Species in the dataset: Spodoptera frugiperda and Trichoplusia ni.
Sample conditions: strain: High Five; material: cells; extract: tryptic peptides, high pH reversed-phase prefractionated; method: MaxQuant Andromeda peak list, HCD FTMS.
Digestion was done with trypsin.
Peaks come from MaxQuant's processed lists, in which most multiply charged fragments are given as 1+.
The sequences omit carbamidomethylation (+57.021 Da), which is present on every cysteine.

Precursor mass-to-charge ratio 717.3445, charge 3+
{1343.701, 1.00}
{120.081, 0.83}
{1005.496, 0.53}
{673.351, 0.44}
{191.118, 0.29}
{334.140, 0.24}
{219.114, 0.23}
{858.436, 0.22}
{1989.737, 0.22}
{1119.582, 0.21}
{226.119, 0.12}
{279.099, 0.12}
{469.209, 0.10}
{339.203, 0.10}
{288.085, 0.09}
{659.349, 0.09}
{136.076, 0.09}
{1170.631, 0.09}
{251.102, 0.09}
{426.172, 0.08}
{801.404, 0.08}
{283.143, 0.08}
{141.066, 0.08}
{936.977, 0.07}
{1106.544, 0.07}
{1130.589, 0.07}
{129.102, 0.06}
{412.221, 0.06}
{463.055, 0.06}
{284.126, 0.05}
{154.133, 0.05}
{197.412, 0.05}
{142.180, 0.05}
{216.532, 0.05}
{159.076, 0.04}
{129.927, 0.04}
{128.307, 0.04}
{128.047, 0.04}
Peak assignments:
ion	m/z
y6	673.351
y8 +GA	801.404
y9 +G	858.436
y10 +F	1005.496
y13 +PQL	1343.701
b2 +FA	219.114
b3 +D	334.140
y1-H2O	129.102
a2	191.118
int(PQ)	226.119
int(DY-CO)	251.102
int(DY)	279.099
int(GGAP)	283.143
int(PAD)	284.126
int(PQL)	339.203
int(PADK)	412.221
F immonium	120.081
Y immonium	136.076
Call: FADYFYPQLFGGAPADKDK
ID confidence: strong, 90%
Modifications: none
Theoretical neutral mass: 2149.0157 Da
Share of listed intensity explained: 75%
Bond coverage: 7 of 18
Protein's organism: Trichoplusia ni
Neutral mass: 2149.012 Da
Order not fixed by the main ion series: F1-A2, Y4-Y6, P7-L9, G12-A13, P14-K19